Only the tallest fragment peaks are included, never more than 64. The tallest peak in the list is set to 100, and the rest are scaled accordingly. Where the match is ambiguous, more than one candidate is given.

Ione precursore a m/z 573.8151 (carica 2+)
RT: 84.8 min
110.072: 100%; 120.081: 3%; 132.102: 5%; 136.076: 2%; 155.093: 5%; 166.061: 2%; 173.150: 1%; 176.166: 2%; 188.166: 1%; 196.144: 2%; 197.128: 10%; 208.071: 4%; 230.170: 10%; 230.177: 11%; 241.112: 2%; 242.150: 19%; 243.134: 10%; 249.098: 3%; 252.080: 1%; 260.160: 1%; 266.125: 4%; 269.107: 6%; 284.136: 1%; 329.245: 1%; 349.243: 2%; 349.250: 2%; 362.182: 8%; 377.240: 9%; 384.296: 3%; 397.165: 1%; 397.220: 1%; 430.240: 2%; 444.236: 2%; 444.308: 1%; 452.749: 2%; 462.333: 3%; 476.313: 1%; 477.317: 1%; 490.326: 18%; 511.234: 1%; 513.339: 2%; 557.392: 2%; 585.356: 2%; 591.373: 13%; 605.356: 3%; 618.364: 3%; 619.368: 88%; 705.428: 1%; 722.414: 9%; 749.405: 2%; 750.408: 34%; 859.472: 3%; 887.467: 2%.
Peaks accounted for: 110.072 imm(H) | 619.368 b3 | 750.408 b4 | 242.150 y2-H2O | 490.326 b2 | 591.373 a3 | 243.134 y2-NH3 | 230.170 intact tag | 377.240 b1 | 722.414 a4 | 269.107 internal MH | 132.102 y1 | 266.125 internal HQ | 462.333 a2 | 859.472 a5 | 120.081 imm(F) | 241.112 internal MH-CO | 349.243 a1 | 887.467 b5 | 444.236 b5++ | 397.220 y3 | 260.160 y2 | 397.165 internal MHQ | 511.234 y4-NH3
Top candidate: [TMT6plex]-FLEMHQL
Probability correct: 99%
PTMs: a TMT 6/10/11-plex tag on the N-terminus
Chemical formula: C50[13C]4H84N11[15N]O13S
Monoisotopic mass: 1145.6106 Da
Precursor mass error: +4.4 ppm
Bonds covered: 6 of 6
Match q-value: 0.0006
Organism: Homo sapiens
Residues whose order the peaks leave open: none

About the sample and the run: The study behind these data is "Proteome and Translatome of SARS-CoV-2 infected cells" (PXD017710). This sample is of Homo sapiens origin. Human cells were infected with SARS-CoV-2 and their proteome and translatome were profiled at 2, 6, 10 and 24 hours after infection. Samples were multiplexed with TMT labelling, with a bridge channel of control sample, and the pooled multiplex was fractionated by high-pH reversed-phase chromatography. Experimental condition: run type: fraction series; material: cells; fraction: 5. Enzymatic digestion was performed using trypsin. Spectra from Q Exactive HF, fragmentation method HCD.